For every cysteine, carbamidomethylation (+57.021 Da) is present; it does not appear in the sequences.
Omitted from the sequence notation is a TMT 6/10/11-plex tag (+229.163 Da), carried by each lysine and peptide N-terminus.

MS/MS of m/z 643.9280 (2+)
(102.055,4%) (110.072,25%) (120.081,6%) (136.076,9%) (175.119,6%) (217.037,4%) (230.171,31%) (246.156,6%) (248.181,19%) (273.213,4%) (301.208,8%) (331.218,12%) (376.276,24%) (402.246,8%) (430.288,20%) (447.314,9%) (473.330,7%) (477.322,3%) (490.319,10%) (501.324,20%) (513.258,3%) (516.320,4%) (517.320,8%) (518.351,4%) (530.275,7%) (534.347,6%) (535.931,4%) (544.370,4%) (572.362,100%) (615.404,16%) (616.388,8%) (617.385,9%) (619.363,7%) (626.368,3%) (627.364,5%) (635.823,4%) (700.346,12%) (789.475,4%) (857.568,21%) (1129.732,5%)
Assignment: TVPLTVAK
P(correct): 95%
Intensity explained: 25%; Bonds covered: 4 of 7; Protein match: Target of EGR1 protein 1 (Toe1, A0A0G2JZE8); Protein positions: 476-483
Assignments:
(102.055,4%)(unassigned) (110.072,25%)(unassigned) (120.081,6%)(unassigned) (136.076,9%)(unassigned) (175.119,6%)(unassigned) (217.037,4%)(unassigned) (230.171,31%)(whole tag) (246.156,6%)(unassigned) (248.181,19%)(unassigned) (273.213,4%)(unassigned) (301.208,8%)(unassigned) (331.218,12%)(b1) (376.276,24%)(y1) (402.246,8%)(unassigned) (430.288,20%)(b2) (447.314,9%)(y2) (473.330,7%)(unassigned) (477.322,3%)(unassigned) (490.319,10%)(unassigned) (501.324,20%)(unassigned) (513.258,3%)(unassigned) (516.320,4%)(unassigned) (517.320,8%)(unassigned) (518.351,4%)(unassigned) (530.275,7%)(unassigned) (534.347,6%)(unassigned) (535.931,4%)(unassigned) (544.370,4%)(unassigned) (572.362,100%)(unassigned) (615.404,16%)(unassigned) (616.388,8%)(unassigned) (617.385,9%)(unassigned) (619.363,7%)(unassigned) (626.368,3%)(unassigned) (627.364,5%)(unassigned) (635.823,4%)(unassigned) (700.346,12%)(unassigned) (789.475,4%)(unassigned) (857.568,21%)(y6) (1129.732,5%)(unassigned)

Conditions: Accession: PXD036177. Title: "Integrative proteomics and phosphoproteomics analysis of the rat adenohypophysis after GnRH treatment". The sample was prepared from Rattus norvegicus. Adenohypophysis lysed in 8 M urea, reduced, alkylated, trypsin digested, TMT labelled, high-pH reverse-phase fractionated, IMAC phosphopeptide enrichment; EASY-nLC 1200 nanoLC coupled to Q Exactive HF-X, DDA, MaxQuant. Proteins were subjected to digestion with trypsin. Fragmentation by HCD.